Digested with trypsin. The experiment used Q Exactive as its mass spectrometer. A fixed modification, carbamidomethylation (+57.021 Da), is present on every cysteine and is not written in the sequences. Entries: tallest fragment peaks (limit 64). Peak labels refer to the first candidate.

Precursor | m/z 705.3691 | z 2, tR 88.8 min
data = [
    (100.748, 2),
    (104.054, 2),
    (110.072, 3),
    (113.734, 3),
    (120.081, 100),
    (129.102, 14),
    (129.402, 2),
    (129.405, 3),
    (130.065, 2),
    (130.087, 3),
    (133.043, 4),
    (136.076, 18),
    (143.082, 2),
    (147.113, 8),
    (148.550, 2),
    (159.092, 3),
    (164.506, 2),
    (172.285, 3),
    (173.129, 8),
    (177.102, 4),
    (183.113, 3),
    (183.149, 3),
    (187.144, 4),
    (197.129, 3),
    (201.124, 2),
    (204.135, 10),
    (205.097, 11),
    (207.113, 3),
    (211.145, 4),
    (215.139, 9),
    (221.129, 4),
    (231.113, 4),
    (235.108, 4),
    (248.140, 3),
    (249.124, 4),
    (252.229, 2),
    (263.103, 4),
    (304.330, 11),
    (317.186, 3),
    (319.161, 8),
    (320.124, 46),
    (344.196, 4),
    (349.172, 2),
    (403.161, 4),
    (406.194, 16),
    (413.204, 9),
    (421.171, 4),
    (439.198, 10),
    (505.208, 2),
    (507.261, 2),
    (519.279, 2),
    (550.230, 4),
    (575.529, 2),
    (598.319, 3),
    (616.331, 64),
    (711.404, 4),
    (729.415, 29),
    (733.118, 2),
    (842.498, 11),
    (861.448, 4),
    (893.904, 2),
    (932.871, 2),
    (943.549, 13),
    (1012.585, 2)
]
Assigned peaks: 120.081 is imm F | 616.331 is y(6) | 320.124 is b(3) | 729.415 is y(7) | 406.194 is y(4) | 129.102 is y(1)-H2O | 943.549 is y(9) | 842.498 is y(8) | 205.097 is b(2) | 204.135 is y(2) | 413.204 is int PLSD | 215.139 is int TI | 147.113 is y(1) | 173.129 is int LS-CO | 319.161 is y(3) | 177.102 is a(2) | 550.230 is b(5)-H2O | 249.124 is int FT | 235.108 is int DF-CO | 211.145 is int LP | 187.144 is int TI-CO | 221.129 is int FT-CO | 711.404 is y(7)-H2O | 231.113 is int FT-H2O | 263.103 is int DF | 421.171 is int GDFT | 183.149 is int LP-CO | 598.319 is y(6)-H2O | 197.129 is int TI-H2O | 183.113 is int LS-H2O | 130.087 is y(1)-NH3 | 201.124 is int LS | 519.279 is y(5)
Sequence: FGDFTILPLSDGK
Match confidence: 0.99
Modifications: none
Formula: C66H100N14O20
Theoretical neutral mass: 1408.7238 Da
Matched intensity: 79%
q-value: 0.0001
Precursor neutral mass: 1408.724 Da
Residues the ladder does not order: F1-G2